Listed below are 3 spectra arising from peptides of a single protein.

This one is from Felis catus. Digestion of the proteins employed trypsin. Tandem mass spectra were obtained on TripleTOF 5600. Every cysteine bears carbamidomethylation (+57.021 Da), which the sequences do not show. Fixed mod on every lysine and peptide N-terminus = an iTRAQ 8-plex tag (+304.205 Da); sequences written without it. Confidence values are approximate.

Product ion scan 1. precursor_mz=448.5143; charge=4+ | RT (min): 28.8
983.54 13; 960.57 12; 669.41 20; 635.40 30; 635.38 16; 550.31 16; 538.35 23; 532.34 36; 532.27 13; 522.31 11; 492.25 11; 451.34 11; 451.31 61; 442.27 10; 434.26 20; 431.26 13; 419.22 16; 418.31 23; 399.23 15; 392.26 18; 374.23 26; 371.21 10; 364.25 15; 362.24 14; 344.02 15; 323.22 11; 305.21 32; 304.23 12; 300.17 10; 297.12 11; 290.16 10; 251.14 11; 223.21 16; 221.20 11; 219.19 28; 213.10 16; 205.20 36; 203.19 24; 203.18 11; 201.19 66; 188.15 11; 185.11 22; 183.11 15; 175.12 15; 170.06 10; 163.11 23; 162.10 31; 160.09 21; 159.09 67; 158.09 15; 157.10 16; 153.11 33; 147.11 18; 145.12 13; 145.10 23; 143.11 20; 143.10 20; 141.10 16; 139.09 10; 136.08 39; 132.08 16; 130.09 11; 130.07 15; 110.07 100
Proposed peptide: LNHQGELMLK, 99%
Annotation: 110.07 [imm H] | 399.23 [b4(2+)] | 451.31 [y1] | 532.34 [b2] | 669.41 [b3] | 983.54 [b6]

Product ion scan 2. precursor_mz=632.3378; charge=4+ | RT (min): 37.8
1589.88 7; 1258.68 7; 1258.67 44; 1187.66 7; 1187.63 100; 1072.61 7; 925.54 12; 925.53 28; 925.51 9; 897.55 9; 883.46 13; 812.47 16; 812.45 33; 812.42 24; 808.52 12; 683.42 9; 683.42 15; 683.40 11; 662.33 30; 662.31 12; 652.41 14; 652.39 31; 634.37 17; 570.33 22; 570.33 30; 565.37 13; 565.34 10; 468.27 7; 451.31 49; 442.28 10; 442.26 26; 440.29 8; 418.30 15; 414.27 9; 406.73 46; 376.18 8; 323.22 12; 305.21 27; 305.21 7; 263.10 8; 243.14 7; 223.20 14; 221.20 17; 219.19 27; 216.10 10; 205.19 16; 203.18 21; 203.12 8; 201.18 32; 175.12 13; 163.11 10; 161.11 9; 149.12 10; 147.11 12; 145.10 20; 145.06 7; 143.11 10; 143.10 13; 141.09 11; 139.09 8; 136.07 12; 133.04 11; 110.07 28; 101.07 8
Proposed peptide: HQLEIFDALGSQACSNK, 90%
Annotation: 110.07 [imm H] | 133.04 [imm C(cam)] | 145.06 [int. GS] | 216.10 [int. SQ] | 263.10 [int. FD] | 305.21 [cleaved tag] | 376.18 [int. IFD] | 406.73 [b4(2+)] | 414.27 [a1] | 442.26 [b1] | 451.31 [y1] | 565.37 [y2] | 570.33 [b2] | 652.39 [y3] | 683.42 [b3] | 812.42 [y4] | 812.45 [b4] | 883.46 [y5] | 897.55 [a5] | 925.54 [b5] | 1072.61 [b6] | 1187.63 [b7] | 1258.67 [b8]

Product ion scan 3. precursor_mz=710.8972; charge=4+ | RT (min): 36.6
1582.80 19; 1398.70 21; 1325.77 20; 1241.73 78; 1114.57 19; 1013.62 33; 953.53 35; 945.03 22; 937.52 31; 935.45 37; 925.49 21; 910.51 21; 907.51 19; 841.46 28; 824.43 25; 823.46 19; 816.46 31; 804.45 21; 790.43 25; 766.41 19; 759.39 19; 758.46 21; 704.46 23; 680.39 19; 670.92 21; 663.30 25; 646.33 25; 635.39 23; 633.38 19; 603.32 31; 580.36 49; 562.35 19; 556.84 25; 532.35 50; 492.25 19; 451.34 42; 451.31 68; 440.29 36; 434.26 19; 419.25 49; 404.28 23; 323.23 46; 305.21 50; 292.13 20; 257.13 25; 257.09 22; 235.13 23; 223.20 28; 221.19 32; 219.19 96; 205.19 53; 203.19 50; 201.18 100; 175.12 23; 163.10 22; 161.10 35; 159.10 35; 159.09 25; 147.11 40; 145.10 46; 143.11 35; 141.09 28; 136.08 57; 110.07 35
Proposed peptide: EFKVEVYQQQIEMEK, 99%
Annotation: 136.08 [imm Y] | 434.26 [b1] | 451.31 [y1] | 556.84 [b4(2+)] | 562.35 [y2-H2O] | 580.36 [y2] | 816.46 [b8(2+)] | 953.53 [y5] | 1013.62 [b3] | 1241.73 [b5] | 1582.80 [y10-NH3]

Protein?
Microtubule actin crosslinking factor 1 (MACF1, A0ABI8AGN4).